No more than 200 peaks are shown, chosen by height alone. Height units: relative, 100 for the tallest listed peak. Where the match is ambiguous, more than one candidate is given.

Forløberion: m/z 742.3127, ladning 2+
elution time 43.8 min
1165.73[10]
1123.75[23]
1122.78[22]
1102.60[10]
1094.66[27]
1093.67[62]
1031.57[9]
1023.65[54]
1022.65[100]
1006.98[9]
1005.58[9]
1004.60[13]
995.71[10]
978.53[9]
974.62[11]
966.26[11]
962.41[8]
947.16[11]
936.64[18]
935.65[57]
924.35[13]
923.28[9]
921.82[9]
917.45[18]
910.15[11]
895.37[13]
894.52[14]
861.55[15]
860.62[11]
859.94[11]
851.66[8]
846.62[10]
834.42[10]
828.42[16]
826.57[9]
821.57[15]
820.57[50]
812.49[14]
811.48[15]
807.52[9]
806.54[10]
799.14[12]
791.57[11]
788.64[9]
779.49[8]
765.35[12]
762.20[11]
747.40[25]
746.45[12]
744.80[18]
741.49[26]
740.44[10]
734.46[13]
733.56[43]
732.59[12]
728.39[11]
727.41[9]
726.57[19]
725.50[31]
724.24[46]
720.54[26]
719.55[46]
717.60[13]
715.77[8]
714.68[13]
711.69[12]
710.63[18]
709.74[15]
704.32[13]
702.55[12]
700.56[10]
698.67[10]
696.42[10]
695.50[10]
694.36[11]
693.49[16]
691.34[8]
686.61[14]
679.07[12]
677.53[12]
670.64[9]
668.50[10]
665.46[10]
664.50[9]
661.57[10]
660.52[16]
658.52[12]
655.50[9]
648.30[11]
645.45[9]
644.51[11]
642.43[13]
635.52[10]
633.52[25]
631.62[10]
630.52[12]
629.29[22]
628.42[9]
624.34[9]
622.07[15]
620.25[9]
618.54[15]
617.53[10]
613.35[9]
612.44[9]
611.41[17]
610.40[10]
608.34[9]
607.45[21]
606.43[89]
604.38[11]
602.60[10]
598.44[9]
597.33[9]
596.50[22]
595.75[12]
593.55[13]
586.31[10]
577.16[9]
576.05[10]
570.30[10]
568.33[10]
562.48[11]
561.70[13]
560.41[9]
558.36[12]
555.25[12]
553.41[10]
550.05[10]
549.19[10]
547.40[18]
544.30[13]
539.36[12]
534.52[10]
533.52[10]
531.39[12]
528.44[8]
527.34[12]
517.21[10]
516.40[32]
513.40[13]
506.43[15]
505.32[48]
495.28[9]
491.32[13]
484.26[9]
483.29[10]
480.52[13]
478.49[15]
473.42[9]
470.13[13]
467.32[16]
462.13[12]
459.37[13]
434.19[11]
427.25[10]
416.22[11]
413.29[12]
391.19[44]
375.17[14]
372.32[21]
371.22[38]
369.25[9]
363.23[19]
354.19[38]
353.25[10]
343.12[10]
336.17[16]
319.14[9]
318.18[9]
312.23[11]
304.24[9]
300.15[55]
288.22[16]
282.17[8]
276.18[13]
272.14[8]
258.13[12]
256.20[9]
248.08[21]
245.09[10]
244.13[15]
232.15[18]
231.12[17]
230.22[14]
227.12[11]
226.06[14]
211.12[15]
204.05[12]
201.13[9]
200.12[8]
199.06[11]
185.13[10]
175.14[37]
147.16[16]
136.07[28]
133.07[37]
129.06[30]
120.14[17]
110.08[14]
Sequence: DDC(cam)ASDTITGC(cam)IR
Estimated probability: 99%
Monoisotopic mass: 1482.6079 Da
Mass error: +2.0 ppm
Matched intensity: 25%
Organism: Toxoplasma gondii
Matched peaks: y1 175.14; b2 231.12; a3 363.23; b3 391.19; y4 505.32; y4 13C 506.43; b5 549.19; y5 606.43; y5 13C 607.45; y6 719.55; y6 13C 720.54; parent-H2O++ 733.56; b7 765.35; y7 820.57; y7 13C 821.57; y8 935.65; y8 13C 936.64; y9 1022.65; y9 13C 1023.65; y10 1093.67; y10 13C 1094.66

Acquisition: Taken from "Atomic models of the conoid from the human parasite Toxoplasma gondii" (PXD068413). Sample: Toxoplasma gondii. The enzyme used for digestion was trypsin. The experiment used Orbitrap Eclipse as its mass spectrometer. Fragment m/z values are accurate only to about 0.5.